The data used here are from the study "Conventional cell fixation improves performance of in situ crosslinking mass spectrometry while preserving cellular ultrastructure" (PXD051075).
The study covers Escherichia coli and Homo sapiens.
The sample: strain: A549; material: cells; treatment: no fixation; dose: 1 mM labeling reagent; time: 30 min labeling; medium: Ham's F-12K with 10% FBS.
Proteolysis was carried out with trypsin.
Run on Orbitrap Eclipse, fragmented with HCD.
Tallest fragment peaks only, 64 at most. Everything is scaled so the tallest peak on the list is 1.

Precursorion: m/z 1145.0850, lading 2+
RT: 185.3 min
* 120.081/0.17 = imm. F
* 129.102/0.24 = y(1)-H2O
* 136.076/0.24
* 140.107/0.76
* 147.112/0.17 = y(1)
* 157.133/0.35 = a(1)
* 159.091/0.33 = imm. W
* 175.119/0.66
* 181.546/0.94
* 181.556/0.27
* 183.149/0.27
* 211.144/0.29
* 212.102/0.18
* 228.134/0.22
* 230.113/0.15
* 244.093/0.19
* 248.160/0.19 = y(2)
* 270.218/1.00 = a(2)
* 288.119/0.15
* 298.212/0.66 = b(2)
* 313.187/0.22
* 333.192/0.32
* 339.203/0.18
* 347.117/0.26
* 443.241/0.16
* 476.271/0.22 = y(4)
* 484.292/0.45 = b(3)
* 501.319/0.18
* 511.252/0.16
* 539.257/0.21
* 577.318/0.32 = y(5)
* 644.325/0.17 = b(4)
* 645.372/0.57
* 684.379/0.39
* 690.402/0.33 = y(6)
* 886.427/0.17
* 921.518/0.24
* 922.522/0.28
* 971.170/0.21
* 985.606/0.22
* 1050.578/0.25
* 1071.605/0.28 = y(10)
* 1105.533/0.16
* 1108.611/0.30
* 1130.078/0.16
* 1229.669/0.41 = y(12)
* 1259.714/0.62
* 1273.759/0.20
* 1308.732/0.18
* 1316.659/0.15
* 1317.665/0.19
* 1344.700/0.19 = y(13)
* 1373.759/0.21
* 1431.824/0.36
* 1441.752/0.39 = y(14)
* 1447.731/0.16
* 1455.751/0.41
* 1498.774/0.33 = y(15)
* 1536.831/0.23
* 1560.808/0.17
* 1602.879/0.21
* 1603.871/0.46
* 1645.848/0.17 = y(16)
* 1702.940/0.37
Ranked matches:
- K[+56.0262]IWC[+57.0215]FGPDGTGPNILTDITK (probable)
Mods: propionylation on K1 and carbamidomethylation on C4
Calculated monoisotopic mass: 2288.1511 Da
Mass error: +1.9 ppm
Share of listed intensity explained: 33%
Bond coverage: 13 of 19
Organism: Homo sapiens
Precursor neutral mass: 2288.155 Da